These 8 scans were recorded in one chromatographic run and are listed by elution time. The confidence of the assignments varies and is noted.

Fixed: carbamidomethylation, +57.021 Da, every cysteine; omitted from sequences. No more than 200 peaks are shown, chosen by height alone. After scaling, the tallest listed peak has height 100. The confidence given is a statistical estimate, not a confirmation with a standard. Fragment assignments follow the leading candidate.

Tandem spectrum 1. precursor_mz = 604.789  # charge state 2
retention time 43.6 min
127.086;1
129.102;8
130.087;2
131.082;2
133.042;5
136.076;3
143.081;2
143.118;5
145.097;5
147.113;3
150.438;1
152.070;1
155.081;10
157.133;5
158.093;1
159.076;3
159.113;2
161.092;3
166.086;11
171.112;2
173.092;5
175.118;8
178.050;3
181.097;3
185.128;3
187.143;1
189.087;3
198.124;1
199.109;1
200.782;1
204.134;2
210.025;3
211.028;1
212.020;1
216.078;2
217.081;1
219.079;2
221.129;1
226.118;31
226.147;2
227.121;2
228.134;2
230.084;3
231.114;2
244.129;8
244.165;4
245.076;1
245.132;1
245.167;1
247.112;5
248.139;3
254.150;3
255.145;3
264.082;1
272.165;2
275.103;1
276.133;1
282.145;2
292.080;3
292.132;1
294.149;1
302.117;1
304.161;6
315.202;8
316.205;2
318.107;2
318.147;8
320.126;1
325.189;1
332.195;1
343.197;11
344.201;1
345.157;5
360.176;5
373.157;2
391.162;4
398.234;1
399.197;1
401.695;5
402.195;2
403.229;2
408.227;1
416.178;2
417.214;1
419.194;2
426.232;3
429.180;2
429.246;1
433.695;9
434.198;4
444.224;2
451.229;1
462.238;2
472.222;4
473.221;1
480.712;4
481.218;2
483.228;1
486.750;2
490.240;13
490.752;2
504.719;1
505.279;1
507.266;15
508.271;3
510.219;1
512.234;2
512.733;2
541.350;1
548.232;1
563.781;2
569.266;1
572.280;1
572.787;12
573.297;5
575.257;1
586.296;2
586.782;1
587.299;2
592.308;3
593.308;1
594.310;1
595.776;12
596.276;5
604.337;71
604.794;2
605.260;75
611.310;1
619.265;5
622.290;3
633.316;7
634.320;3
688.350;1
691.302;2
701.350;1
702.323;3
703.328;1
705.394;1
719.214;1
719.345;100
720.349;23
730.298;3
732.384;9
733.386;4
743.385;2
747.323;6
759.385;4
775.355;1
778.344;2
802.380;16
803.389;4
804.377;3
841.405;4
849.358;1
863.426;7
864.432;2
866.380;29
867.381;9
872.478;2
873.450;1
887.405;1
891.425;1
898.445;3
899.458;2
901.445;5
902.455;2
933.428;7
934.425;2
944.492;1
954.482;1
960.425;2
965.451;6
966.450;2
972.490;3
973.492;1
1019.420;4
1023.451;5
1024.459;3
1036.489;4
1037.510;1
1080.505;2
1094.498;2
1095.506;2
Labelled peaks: AV-CO internal (143.118), a2 (145.097), b2-H2O (155.081), y1-NH3 (158.093), AV internal (171.112), b2 (173.092), y1 (175.118), b3-H2O (226.118), b3-H2O+i (227.121), b3 (244.129), b3+i (245.132), VM[+15.9949] internal (247.112), QF-CO internal (248.139), QF internal (276.133), a4 (315.202), a4+i (316.205), AVM[+15.9949] internal (318.147), b4-H2O (325.189), b4 (343.197), b4+i (344.201), y6^2 (360.176), y7-CH4SO^2 (401.695), y7-CH4SO^2+i (402.195), TAVM[+15.9949] internal (419.194), b5-CH4SO (426.232), y7^2 (433.695), y7^2+i (434.198), y8-CH4SO^2 (451.229), a5 (462.238), b5-H2O (472.222), b5-H2O+i (473.221), y8^2 (483.228), b5 (490.240), y4 (507.266), y4+i (508.271), y10^2 (569.266), precursor-CH4SO^2 (572.787), precursor-H2O^2 (595.776), precursor-H2O^2+i (596.276), y5 (622.290), y6 (719.345), y6+i (720.349), y7-CH4SO (802.380), y7-CH4SO+i (803.389), y7-NH3 (849.358), y7 (866.380), y7+i (867.381), y8 (965.451), y8+i (966.450), y9-CH4SO (972.490), y9-CH4SO+i (973.492), y9 (1036.489)
Proposed peptide: ATAVM[+15.9949]PDGQFR
Match confidence: confident
Looks chimeric with: LACMVETAQGK (2+), giving y1 (147.113), b2 (185.128), y2 (204.134), y3 (332.195), b3 (345.157), y4 (403.229), y6 (633.316), y7 (732.384), y8 (863.426), y10 (1094.498)

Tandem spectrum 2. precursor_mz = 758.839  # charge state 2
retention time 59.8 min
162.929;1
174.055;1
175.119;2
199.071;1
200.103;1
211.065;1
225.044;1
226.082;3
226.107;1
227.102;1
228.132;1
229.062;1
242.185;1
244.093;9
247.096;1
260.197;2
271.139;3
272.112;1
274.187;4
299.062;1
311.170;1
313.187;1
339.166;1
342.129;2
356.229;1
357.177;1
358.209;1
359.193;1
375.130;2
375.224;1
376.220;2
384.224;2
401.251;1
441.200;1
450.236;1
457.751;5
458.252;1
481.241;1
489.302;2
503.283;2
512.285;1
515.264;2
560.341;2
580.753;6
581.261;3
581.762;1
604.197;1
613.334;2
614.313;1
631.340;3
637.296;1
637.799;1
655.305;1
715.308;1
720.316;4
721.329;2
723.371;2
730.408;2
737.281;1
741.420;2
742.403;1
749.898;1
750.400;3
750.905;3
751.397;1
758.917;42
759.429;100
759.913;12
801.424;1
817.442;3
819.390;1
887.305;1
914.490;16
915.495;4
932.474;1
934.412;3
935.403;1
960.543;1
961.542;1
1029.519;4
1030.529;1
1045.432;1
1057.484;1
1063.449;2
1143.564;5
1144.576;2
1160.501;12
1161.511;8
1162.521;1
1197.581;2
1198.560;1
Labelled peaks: y1 (175.119), b2-H2O (226.082), b2 (244.093), y2 (274.187), b3-H2O (339.166), PED internal (342.129), b3 (357.177), PEDV internal (441.200), y10^2 (580.753), y11^2 (637.296), y11^2+i (637.799), y6 (720.316), y7 (819.390), y8 (934.412), y9-H2O (1045.432), y9 (1063.449), y10 (1160.501), y10+i (1161.511), y10+2i (1162.521)
Proposed peptide: ENLPEDVSEDDVR
Match confidence: confident

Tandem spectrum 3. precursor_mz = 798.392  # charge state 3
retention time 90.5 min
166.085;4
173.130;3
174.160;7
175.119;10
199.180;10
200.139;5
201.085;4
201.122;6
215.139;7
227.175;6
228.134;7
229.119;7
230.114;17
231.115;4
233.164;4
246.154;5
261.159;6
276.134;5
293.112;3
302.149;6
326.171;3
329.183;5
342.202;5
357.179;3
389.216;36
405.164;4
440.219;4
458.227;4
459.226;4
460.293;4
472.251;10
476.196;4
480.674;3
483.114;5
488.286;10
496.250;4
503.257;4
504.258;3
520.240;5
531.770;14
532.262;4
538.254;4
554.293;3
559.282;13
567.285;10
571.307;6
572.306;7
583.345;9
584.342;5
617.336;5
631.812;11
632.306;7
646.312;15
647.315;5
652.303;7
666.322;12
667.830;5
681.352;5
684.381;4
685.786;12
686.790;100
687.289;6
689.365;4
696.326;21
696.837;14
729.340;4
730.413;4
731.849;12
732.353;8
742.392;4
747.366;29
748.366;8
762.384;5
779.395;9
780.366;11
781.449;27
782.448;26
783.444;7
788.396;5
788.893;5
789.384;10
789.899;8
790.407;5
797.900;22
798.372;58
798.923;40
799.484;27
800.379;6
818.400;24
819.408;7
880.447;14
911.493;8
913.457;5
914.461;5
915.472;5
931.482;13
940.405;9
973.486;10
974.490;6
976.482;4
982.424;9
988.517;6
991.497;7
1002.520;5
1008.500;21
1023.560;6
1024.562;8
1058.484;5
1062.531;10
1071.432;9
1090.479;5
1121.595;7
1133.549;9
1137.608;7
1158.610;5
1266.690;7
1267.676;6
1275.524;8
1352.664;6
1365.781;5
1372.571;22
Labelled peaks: y1 (175.119), y2 (246.154), QSL internal (329.183), y4 (472.251), b11^2 (496.250), b12^2 (531.770), y5 (559.282), b13^2 (567.285), b14^2 (631.812), y6 (646.312), y6+i (647.315), y13^2 (666.322), b15^2 (696.326), y7-H2O (729.340), b16^2 (731.849), b16^2+i (732.353), y7 (747.366), y7+i (748.366), b17-H2O^2 (779.395), b17^2 (788.396), b17^2+i (788.893), y8-H2O (800.379), y8 (818.400), y8+i (819.408), y9-H2O (913.457), y9-H2O+i (914.461), y9-H2O+2i (915.472), y9 (931.482), b11-H2O (973.486), b11-H2O+i (974.490), b11 (991.497), y10 (1002.520), b12 (1062.531), b13 (1133.549)
Proposed peptide: SPQSLGHAAAAAAEEALATSSPEAR
Match confidence: confident

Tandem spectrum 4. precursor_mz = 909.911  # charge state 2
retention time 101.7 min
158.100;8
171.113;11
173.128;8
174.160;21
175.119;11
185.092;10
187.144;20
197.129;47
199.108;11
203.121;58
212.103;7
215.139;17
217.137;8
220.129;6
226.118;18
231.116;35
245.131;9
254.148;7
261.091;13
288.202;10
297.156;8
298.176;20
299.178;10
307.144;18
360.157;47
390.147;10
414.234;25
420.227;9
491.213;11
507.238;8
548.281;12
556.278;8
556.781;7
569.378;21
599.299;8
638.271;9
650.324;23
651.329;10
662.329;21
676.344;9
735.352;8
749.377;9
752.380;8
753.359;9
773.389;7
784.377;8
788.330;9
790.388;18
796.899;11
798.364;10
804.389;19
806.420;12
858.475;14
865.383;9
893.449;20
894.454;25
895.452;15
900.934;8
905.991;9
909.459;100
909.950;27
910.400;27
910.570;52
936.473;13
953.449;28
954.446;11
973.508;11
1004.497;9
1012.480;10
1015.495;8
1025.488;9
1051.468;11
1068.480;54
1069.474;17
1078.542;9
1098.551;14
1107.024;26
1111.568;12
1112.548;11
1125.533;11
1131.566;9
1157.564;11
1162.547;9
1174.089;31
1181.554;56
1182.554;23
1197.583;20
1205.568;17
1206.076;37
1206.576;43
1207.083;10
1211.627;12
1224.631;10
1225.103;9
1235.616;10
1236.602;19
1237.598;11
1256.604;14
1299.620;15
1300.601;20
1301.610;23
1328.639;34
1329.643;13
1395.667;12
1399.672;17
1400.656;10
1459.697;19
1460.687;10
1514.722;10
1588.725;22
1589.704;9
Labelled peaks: a2 (203.121), b2 (231.116), y2 (307.144), b3 (360.157), y3 (420.227), y4 (548.281), b5 (638.271), y5 (662.329), y6 (790.388), y7 (953.449), y7+i (954.446), y8-NH3 (1051.468), y8 (1068.480), y8+i (1069.474), y9 (1181.554), y9+i (1182.554), y10 (1328.639), y10+i (1329.643), y11 (1459.697), y12 (1588.725)
Proposed peptide: MVEMFLDYQNQLCK
Match confidence: confident

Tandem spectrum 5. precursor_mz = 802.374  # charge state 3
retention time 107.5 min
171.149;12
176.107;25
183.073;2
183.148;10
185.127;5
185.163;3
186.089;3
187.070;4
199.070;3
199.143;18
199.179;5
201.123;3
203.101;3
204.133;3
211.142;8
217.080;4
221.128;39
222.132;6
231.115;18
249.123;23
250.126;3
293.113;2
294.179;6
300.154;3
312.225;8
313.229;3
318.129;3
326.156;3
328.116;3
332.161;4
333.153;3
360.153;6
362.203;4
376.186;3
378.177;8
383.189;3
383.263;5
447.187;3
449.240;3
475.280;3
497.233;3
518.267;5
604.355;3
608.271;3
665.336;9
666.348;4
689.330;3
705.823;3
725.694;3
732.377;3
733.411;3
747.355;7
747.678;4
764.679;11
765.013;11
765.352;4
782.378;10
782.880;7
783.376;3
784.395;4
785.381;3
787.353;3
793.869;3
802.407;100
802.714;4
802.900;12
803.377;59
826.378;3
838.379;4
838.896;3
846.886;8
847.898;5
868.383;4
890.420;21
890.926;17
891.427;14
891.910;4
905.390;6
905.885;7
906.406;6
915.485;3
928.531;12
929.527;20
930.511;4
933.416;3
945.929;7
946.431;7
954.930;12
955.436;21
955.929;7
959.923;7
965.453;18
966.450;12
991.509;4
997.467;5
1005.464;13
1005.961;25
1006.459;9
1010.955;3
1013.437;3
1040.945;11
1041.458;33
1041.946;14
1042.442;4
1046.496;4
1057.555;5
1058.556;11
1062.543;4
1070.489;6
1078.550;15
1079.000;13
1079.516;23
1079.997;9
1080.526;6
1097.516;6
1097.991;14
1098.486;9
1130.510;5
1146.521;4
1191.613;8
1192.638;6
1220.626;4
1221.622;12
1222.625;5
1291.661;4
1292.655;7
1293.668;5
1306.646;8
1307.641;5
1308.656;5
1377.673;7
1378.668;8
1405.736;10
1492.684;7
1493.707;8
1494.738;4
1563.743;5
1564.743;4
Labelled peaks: a2 (221.128), a2+i (222.132), b2-H2O (231.115), b2 (249.123), b2+i (250.126), y2 (294.179), ADI internal (300.154), TES internal (318.129), b3-H2O (378.177), b4 (497.233), y4 (518.267), b5-H2O (608.271), y5 (665.336), y13^2 (782.378), y13^2+i (782.880), y13^2+2i (783.376), y6-H2O (784.395), y6-NH3 (785.381), y14-NH3^2 (838.379), y14^2 (846.886), y15^2 (890.420), y15^2+i (890.926), y15^2+2i (891.427), y16-H2O^2 (945.929), y16-H2O^2+i (946.431), y16^2 (954.930), y16^2+i (955.436), y16^2+2i (955.929), y7 (965.453), y7+i (966.450), y17^2 (1005.464), y17^2+i (1005.961), y17^2+2i (1006.459), y18-NH3^2 (1070.489), y8 (1078.550), y18^2 (1079.000), y9 (1191.613), y10 (1306.646), y10+i (1307.641), y10+2i (1308.656), y11 (1377.673), y11+i (1378.668), y12 (1492.684), y13 (1563.743), y13+i (1564.743)
Proposed peptide: FTFTESEADADILYHFSHFK
Match confidence: confident

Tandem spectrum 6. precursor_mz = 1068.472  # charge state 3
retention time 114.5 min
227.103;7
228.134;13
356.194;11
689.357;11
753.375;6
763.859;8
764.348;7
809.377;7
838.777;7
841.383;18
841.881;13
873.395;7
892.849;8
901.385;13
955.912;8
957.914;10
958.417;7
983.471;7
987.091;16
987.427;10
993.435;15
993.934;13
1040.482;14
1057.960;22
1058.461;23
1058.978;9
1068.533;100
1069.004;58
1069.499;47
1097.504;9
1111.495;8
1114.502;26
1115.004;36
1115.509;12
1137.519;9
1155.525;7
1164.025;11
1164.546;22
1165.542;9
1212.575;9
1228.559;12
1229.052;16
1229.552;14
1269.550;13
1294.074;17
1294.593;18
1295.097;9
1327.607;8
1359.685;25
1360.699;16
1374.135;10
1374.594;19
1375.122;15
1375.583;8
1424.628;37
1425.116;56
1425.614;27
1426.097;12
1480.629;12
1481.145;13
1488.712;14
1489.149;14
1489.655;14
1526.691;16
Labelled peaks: b2 (228.134), b3 (356.194), y14^2 (763.859), y7 (809.377), y16^2 (901.385), y17^2 (957.914), y17^2+i (958.417), y18^2 (993.435), y18^2+i (993.934), y19^2 (1057.960), y19^2+i (1058.461), y9 (1097.504), y20^2 (1114.502), y20^2+i (1115.004), y20^2+2i (1115.509), y21-NH3^2 (1155.525), y21^2 (1164.025), y22^2 (1228.559), y22^2+i (1229.052), y22^2+2i (1229.552), y11 (1269.550), y23^2 (1294.074), y25^2 (1424.628), y14 (1526.691)
Proposed peptide: NLQTCMEVLEALCDGSLGDCKEAAEAYR
Match confidence: confident

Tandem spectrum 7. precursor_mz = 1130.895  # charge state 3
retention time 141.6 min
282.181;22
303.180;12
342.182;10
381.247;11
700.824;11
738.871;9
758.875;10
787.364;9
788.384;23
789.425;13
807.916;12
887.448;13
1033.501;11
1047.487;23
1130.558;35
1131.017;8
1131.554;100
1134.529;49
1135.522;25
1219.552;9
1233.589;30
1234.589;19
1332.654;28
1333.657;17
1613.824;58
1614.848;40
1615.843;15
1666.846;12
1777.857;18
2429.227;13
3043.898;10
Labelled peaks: IPA internal (282.181), y2 (303.180), PMI internal (342.182), PAIV internal (381.247), b8 (787.364), y6 (788.384), y7 (887.448), b10 (1033.501), y8 (1047.487), y9 (1134.529), y10 (1233.589), y10+i (1234.589), y11 (1332.654), y11+i (1333.657), y14 (1613.824), b17 (1777.857)
Proposed peptide: IGEGMLADFVSQTSPMIPAIVVSCVNEIEQR
Match confidence: fairly confident

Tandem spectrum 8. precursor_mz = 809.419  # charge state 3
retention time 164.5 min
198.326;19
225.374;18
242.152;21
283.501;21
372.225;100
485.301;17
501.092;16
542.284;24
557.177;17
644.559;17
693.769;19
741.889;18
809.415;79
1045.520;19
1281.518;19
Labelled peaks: b2 (242.152), y3 (372.225), y4 (485.301), precursor^3 (809.415), y9 (1045.520)
Proposed peptide: IQEIIEDLEAQVTVECAIPQK
Match confidence: tentative

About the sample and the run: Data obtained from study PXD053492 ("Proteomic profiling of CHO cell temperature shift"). The specimen is from Cricetulus griseus. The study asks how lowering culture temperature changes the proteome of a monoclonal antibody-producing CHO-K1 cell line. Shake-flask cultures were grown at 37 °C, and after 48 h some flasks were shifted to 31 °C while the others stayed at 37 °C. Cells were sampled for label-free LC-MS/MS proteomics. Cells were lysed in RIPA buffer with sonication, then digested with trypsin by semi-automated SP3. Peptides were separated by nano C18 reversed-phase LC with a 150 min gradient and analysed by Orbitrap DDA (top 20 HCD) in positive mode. The sample: strain: CHO-K1 (monoclonal antibody producing); material: cells; medium: SFM-II; treatment: 37 °C (no shift). Protease for the digest: trypsin. Run on Orbitrap Eclipse, fragmented with HCD.